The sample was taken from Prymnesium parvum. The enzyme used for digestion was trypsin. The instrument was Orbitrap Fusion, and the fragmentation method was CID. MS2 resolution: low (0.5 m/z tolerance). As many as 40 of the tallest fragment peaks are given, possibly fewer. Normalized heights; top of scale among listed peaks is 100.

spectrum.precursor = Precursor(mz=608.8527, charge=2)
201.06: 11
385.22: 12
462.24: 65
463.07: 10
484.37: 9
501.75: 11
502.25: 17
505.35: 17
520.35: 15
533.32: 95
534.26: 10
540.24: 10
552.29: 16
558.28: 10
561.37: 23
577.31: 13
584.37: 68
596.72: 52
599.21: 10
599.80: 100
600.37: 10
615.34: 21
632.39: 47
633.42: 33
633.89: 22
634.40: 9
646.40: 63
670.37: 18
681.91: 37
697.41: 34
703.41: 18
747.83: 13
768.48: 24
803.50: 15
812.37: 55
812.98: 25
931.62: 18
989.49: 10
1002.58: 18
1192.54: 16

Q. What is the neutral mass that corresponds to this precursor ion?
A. Computed: 1215.691 Da. Method: (m/z − 1.00728) × 2.

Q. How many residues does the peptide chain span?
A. Number of residues: 11.

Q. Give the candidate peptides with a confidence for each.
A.
1) TLAYALPIAQR (confidence 99%)

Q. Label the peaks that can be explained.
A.
385.22,y7^2+
501.75,y9^2+
502.25,b5-H2O
520.35,b5
558.28,y10^2+
584.37,y5
599.80,precursor-H2O^2+
615.34,b6-H2O
697.41,y6
768.48,y7
931.62,y8
1002.58,y9

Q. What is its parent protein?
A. RNA helicase (AB1Y20_012499, A0AB34IK08), residues 102 to 112.

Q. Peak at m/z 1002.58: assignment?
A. m/z: 1002.58 | Ion: y9 | Description: the last 9 residues (AYALPIAQR), charge 1+

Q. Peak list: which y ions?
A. y5, y6, y7, y8, y9 and y10.

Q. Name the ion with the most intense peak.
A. For m/z 599.80, the assignment is precursor-H2O^2+: the whole peptide after loss of water.